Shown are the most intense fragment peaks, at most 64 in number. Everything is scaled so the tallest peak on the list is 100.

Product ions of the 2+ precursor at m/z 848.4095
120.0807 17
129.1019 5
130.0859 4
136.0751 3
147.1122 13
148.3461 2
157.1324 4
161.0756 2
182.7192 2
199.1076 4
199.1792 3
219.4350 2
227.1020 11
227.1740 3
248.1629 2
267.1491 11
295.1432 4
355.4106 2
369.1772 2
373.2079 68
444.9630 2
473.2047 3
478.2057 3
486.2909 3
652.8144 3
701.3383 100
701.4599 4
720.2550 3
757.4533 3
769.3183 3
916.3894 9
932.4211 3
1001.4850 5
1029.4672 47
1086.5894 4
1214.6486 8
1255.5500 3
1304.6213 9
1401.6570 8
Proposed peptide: FFPPYDC[Carbamidomethyl]SPVIPEK
Posterior probability: 0.90
Modifications: carbamidomethylation on C7; Intensity explained: 69%; Bonds covered: 5 of 13; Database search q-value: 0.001; Source protein: Glycine betaine/carnitine/choline-binding protein OpuCC (opuCC, O32243); Species: Bacillus subtilis; Order taken from the database: P4-V10, P12-E13
Fragment assignments: immonium F at 120.0807, y1-H2O at 129.1019, y1-NH3 at 130.0859, immonium Y at 136.0751, y1 at 147.1122, int PE-CO at 199.1076, int PE at 227.1020, a2 at 267.1491, b2 at 295.1432, y3 at 373.2079, int PPYD at 473.2047, y4 at 486.2909, y11++ at 652.8144, y12++ at 701.3383, y11 at 1304.6213, y12 at 1401.6570

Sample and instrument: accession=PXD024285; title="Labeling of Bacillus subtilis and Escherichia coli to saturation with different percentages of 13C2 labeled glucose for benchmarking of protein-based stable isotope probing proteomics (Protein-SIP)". Species listed for the study: Escherichia coli and Bacillus subtilis subsp. subtilis 6051-HGW. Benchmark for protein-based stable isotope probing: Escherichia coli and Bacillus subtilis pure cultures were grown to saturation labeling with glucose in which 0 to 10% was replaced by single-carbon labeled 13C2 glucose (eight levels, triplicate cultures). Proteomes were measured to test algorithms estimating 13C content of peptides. The digest was prepared with trypsin. The mass spectrometer used was Q Exactive Plus, with HCD as the fragmentation method.